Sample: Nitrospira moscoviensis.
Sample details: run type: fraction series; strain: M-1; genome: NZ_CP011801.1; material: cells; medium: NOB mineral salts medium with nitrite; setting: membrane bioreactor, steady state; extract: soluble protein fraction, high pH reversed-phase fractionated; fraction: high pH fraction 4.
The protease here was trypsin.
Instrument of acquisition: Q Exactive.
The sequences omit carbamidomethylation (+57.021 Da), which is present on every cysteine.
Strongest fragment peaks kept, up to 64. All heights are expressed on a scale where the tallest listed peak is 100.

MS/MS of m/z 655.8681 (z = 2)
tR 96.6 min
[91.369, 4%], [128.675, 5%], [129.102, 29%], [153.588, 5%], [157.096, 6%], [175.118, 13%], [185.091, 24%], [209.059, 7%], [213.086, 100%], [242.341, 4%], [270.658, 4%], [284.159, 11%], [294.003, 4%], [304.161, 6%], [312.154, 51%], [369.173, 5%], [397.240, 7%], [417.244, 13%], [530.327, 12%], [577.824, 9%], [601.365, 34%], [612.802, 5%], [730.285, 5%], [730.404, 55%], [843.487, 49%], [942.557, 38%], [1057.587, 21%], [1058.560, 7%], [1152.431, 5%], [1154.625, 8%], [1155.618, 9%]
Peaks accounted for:
* 129.102 = a2
* 157.096 = b2
* 175.118 = y1
* 185.091 = internal-PD-CO
* 213.086 = internal-PD
* 304.161 = y2
* 312.154 = internal-VPD
* 369.173 = b4
* 417.244 = y3
* 530.327 = y4
* 577.824 = y10^2+
* 601.365 = y5
* 730.404 = y6
* 843.487 = y7
* 942.557 = y8
* 1057.587 = y9
* 1154.625 = y10
* 1155.618 = y10 iso1
Peptide: GVPDVLEAIIER
Match confidence: 99%
Mods: none; Elemental formula: C58H99N15O19; Monoisotopic mass: 1309.7242 Da; Mass error: -1.9 ppm; Backbone bonds with an ion: 10 of 11; From protein: Elongation factor 4 (lepA, A0A0K2GGF0); Residues: 169-180; Observed mass: 1309.722 Da